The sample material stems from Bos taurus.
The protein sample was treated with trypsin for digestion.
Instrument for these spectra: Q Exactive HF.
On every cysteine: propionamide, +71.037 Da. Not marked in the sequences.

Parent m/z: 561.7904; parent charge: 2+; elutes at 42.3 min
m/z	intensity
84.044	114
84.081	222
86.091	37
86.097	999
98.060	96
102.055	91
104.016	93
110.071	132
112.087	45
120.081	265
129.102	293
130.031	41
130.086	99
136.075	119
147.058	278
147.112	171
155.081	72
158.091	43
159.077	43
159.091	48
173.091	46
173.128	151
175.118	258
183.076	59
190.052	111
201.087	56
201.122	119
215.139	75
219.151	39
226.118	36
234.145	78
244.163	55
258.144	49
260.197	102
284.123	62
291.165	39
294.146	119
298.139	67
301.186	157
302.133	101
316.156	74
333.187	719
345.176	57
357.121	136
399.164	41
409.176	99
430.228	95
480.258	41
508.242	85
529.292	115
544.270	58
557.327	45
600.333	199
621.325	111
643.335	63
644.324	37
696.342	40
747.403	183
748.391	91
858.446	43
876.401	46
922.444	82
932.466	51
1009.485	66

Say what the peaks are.
84.081 (imm. K-NH3) | 86.097 (imm. L/I) | 129.102 (y1-H2O) | 130.086 (y1-NH3) | 147.112 (y1) | 173.128 (a2) | 201.122 (b2) | 284.123 (int. DSV-H2O) | 294.146 (y2) | 298.139 (b3-H2O) | 302.133 (int. DSV) | 345.176 (y3-CH4SO) | 409.176 (y3) | 508.242 (y4) | 557.327 (y5-CH4SO) | 621.325 (y5) | 922.444 (y8) | 1009.485 (y9)

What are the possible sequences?
  ISDSVLVDM[Oxidation]K	high, 99%
Likely co-fragmented peptide: EACFAVEGPK/2 at m/z 561.27, with 201.087 (b2) | 244.163 (y2) | 301.186 (y3) | 430.228 (y4) | 529.292 (y5) | 600.333 (y6) | 747.403 (y7)